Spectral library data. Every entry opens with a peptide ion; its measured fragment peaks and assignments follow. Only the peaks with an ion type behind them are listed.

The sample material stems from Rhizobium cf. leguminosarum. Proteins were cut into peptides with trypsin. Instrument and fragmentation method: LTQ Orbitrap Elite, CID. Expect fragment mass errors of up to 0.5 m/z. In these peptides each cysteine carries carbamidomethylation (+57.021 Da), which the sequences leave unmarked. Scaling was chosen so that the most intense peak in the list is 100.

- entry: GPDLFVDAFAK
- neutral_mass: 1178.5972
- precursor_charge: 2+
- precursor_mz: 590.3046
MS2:
(1033.38 4) b10, (1026.31 3) y9 iso1, (1025.39 14) y9, (962.47 3) b9, (911.33 3) y8 iso1, (910.44 12) y8, (815.44 5) b8, (798.36 16) y7 iso1, (797.34 100) y7, (744.33 5) b7
(651.22 7) y6 iso1, (650.21 54) y6, (629.22 11) b6, (611.19 5) b6-H2O, (601.24 3) a6, (581.19 25) precursor-H2O++, (561.68 4) y10++, (552.16 4) y5 iso1, (551.19 27) y5, (531.03 2) b5 iso1
(530.16 25) b5, (513.00 2) b5-H2O iso1, (512.09 11) b5-H2O, (502.10 11) a5, (436.17 9) y4, (384.02 3) b4 iso1, (383.08 23) b4, (355.04 20) a4, (269.97 20) b3, (218.06 3) y2
Estimated confidence: 0.99